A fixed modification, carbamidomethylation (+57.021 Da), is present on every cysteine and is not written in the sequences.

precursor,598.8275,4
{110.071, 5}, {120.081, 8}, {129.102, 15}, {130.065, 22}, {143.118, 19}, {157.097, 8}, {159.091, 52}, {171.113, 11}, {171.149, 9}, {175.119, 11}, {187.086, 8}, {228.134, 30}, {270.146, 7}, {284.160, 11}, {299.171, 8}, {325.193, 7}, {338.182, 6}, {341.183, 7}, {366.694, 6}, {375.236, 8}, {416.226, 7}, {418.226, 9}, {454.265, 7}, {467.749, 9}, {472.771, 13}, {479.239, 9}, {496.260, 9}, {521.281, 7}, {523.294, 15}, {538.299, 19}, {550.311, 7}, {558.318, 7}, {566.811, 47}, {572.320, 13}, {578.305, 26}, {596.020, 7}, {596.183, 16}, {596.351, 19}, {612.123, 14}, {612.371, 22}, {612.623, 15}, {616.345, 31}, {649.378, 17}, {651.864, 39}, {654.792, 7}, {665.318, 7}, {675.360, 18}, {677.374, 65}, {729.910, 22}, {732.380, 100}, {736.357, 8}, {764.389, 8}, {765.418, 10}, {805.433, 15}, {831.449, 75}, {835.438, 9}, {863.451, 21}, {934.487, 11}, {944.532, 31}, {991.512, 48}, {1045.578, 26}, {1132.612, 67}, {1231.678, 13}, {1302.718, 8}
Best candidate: VVAHNGVWAGVAVSTLVGHYSLR
Confidence: 99%
Theoretical neutral mass: 2391.2811 Da | Precursor mass error: -0.1 ppm | Cleavages seen: 17 of 22 | Source protein: Integral membrane protein, DUF56 family protein, putative (TGME49_315930, A0A125YV30) | Taxon: Toxoplasma gondii | Measured neutral mass: 2391.281 Da
Fragment ions:
110.07 imm(H)
129.10 int(GV-CO)
143.12 int(VA-CO)
157.10 int(GV)
159.09 imm(W)
171.11 int(VA)
171.15 a(2)
175.12 y(1)
228.13 int(AGV)
299.17 int(AGVA)
338.18 y(5)^2+
366.69 y(6)^2+
375.24 y(3)
416.23 y(7)^2+
467.75 b(9)^2+
472.77 y(8)^2+
496.26 b(10)^2+
521.28 b(5)
523.29 y(9)^2+
538.30 y(4)
550.31 a(6)
566.81 y(10)^2+
578.31 b(6)
616.35 y(11)^2+
649.38 a(7)
651.86 y(12)^2+
675.36 y(5)
677.37 b(7)
729.91 y(14)^2+
732.38 y(6)
765.42 y(15)^2+
831.45 y(7)
863.45 b(8)
934.49 b(9)
944.53 y(8)
991.51 b(10)
1045.58 y(9)
1132.61 y(10)
1231.68 y(11)
1302.72 y(12)

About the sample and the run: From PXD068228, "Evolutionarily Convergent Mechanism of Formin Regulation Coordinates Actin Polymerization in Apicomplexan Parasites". The sample was obtained from Toxoplasma gondii ME49. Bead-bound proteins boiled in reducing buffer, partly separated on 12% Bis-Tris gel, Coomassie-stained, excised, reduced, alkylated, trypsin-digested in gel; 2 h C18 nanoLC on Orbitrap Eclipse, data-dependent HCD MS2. The sample: strain: ME49; extract: in-gel tryptic digest. Peptides were generated by digestion with trypsin. Instrument: Orbitrap Eclipse.